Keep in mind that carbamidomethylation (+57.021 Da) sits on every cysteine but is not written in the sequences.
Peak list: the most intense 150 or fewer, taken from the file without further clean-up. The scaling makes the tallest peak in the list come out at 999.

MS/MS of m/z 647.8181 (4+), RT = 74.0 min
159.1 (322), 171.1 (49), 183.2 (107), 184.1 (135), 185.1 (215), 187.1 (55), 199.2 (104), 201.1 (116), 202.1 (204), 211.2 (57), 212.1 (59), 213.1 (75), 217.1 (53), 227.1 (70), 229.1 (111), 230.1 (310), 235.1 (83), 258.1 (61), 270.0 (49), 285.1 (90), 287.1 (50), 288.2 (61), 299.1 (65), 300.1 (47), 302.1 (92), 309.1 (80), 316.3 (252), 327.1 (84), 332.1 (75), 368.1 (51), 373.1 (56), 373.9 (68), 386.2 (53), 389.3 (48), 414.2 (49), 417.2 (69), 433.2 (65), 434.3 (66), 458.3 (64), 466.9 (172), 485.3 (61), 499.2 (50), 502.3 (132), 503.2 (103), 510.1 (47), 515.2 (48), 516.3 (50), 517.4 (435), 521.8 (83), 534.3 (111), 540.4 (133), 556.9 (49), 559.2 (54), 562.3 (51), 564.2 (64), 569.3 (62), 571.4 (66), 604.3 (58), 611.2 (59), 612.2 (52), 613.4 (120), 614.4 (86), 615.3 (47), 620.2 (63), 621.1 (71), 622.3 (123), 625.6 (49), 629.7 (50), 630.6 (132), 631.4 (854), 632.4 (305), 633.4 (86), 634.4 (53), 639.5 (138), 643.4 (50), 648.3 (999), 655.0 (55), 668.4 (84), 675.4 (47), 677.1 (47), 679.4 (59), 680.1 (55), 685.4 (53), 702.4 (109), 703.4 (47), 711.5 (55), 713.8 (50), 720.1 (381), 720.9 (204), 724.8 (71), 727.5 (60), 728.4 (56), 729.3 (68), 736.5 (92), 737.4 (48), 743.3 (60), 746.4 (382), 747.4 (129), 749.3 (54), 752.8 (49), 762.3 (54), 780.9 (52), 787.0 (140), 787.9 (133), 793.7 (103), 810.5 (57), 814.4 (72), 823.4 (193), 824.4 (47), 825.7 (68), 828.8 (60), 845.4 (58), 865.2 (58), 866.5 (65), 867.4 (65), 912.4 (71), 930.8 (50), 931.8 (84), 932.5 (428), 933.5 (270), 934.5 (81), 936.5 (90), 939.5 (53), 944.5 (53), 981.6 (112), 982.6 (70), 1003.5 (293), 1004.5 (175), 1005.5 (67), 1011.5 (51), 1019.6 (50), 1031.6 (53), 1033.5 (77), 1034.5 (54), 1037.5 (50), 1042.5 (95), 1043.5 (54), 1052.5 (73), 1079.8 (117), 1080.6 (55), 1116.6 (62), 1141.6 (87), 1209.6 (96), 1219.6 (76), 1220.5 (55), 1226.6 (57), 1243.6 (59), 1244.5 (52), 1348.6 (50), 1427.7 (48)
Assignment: (pyro)-QGPHFVEYLSWEVTGECNVLLK 85%
Modified residues: cyclisation to pyroglutamate on the N-terminus
Precursor mass error: +0.6 ppm
Bond coverage: 6 of 21
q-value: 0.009
Protein match: Myomesin-1 (MYOM1, P52179)
Taxon: Homo sapiens
Order taken from the database: Q1-H4, F5-S10, E12-V13, G15-E16, C17-K22
Assigned peaks:
  159.1 imm(W)
  202.1 b4^2
  386.2 b4-NH3
  466.9 y8^2
  517.4 y9^2
  631.4 y11^2
  720.1 b12-H2O^2
  724.8 y12^2
  746.4 y6
  747.4 y6 M+1
  932.5 y8
  933.5 y8 M+1
  1033.5 y9
  1034.5 y9 M+1
  1037.5 b9-NH3
  1141.6 b10

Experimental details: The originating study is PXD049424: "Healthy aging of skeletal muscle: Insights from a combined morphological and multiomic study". Sample organism: Homo sapiens. Sample details: material: skeletal muscle biopsy; clinical group: healthy (no neuromuscular disorder); extract: whole tissue protein lysate, tryptic digest. The proteins had been digested by trypsin. Instrument and fragmentation method: Orbitrap Fusion Lumos, HCD. The fragment scans are low resolution (about ±0.5 m/z).